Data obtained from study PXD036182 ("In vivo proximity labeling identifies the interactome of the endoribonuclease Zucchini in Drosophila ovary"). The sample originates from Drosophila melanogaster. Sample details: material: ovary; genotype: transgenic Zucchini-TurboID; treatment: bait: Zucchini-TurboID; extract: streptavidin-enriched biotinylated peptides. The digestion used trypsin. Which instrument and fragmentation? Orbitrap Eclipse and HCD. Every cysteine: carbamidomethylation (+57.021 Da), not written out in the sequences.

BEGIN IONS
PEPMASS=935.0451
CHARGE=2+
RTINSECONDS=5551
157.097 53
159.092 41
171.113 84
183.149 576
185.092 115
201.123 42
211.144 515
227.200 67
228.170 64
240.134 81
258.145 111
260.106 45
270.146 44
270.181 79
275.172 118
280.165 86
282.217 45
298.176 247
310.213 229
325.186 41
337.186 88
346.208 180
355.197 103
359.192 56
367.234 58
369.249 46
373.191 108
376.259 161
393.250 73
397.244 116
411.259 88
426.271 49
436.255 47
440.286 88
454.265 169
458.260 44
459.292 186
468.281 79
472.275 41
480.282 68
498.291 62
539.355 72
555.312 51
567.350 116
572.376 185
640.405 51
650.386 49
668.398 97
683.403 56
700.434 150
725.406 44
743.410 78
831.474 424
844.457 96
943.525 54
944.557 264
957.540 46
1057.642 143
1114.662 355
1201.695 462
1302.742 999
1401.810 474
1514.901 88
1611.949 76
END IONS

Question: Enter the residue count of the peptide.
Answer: It has 19 residues.

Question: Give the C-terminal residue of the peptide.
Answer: Lysine [K].

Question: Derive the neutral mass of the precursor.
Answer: 1868.076 Da, the result of (m/z minus 1.00728) times 2.

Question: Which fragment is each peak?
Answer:
275.17	y3
346.21	y4
459.29	y5
572.38	y6
700.43	y7
831.47	y8
944.56	y9
1057.64	y10
1114.66	y11
1201.70	y12
1302.74	y13
1401.81	y14
1514.90	y15
1611.95	y16
171.11	b2
258.15	b3
355.20	b4
468.28	b5
567.35	b6
668.40	b7
201.12	y2-NH3
683.40	y7-NH3
240.13	b3-H2O
337.19	b4-H2O
650.39	b7-H2O
440.29	a5
539.36	a6
640.41	a7
157.10	int SP-CO
183.15	int PI-CO
185.09	int SP
211.14	int PI
260.11	int MQ
280.17	int ISP-H2O
298.18	int ISP
310.21	int PIV
359.19	int TSGL
373.19	int IMQ
397.24	int SPIV
411.26	int ISPI
426.27	int QLLA
498.29	int PIVTS
555.31	int PIVTSG

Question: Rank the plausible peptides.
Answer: GISPIVTSGLIMQLLAGAK
Confidence: high, 99%